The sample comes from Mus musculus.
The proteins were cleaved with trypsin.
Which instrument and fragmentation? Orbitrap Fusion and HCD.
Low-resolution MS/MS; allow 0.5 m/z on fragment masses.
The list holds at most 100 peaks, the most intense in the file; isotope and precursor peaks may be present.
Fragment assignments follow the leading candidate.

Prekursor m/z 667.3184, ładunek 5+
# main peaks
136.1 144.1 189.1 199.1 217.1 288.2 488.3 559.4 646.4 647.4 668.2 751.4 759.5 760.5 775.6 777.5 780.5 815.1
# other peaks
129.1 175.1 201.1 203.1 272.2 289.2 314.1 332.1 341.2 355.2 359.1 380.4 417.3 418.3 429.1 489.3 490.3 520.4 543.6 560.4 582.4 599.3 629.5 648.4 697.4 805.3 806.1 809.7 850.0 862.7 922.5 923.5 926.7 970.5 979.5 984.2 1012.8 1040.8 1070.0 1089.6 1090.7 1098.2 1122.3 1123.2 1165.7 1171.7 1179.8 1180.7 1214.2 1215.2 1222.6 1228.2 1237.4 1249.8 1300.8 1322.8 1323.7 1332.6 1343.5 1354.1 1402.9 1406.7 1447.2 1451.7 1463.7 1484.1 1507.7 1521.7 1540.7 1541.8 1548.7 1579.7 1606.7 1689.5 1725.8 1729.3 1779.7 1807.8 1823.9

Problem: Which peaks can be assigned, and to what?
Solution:
| m/z | ion |
|---|---|
| 175.1 | y1 |
| 288.2 | y2 |
| 417.3 | y3 |
| 488.3 | y4 |
| 559.4 | y5 |
| 646.4 | y6 |
| 759.5 | y7 |
| 380.4 | y7 2+ |
| 922.5 | y8 |
| 979.5 | y9 |
| 697.4 | y13 2+ |
| 217.1 | b2 |
| 332.1 | b3 |
| 970.5 | b16 2+ |
| 199.1 | b2-H2O |
| 314.1 | b3-H2O |
| 189.1 | a2 |
| 136.1 | Imm-Y |
| 489.3 | y4 M+1 |
| 560.4 | y5 M+1 |
| 647.4 | y6 M+1 |
| 760.5 | y7 M+1 |

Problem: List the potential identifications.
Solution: DTDSEEEIREAFRVFDKDGNGYISAAELR
Assignment confidence: 0.99

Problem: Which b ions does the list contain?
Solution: b2, b3 and b16.

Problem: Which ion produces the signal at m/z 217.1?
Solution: The peak at m/z 217.1 is b2: the first 2 residues (DT), charge 1+.

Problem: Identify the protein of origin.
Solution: Calmodulin-1 (Calm1, P0DP26), residues 79 to 107 (not unique: other genes encoding it, 1).

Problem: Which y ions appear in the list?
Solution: y1, y2, y3, y4, y5, y6, y7, y8, y9 and y13.